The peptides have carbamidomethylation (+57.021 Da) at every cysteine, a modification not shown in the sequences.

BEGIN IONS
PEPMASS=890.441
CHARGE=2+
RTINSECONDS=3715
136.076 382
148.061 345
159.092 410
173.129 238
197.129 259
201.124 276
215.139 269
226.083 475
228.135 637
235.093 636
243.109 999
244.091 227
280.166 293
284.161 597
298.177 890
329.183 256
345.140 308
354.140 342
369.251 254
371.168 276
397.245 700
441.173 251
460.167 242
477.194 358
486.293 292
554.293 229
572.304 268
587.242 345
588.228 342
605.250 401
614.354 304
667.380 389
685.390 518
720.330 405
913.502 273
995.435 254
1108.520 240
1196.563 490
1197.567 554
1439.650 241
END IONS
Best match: ITTVQAAIDYVQNQSE (confidence 0.99)
Mods: none
Formula: C76H122N20O29
Theoretical neutral mass: 1778.8687 Da
Source protein: Acyl carrier protein (acpP, A0A6L9JMI5)
Protein's organism: Photorhabdus laumondii
Stretches of unproven order: I1-T2, T3-A6, I8-D9, Y10-V11, N13-Q14
Fragment matches: 136.08 (Imm-Y), 148.06 (y(1)+), 173.13 (internal TV-CO), 197.13 (b(2)-H2O+), 201.12 (internal TV), 215.14 (b(2)+), 228.14 (internal VQ), 235.09 (y(2)+), 243.11 (internal QN), 298.18 (b(3)-H2O+), 329.18 (internal TVQ), 345.14 (y(3)-H2O+), 371.17 (internal QNQ), 397.25 (b(4)-H2O+), 460.17 (y(4)-NH3+), 477.19 (y(4)+), 587.24 (y(5)-H2O+), 588.23 (y(5)-NH3+), 605.25 (y(5)+), 614.35 (b(6)+), 667.38 (b(7)-H2O+), 685.39 (b(7)+), 913.50 (b(9)+)

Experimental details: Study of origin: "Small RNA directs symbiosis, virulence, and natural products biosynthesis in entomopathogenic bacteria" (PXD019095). The sample was taken from Photorhabdus laumondii. The proteins underwent trypsin digestion. Spectrometer: Q Exactive.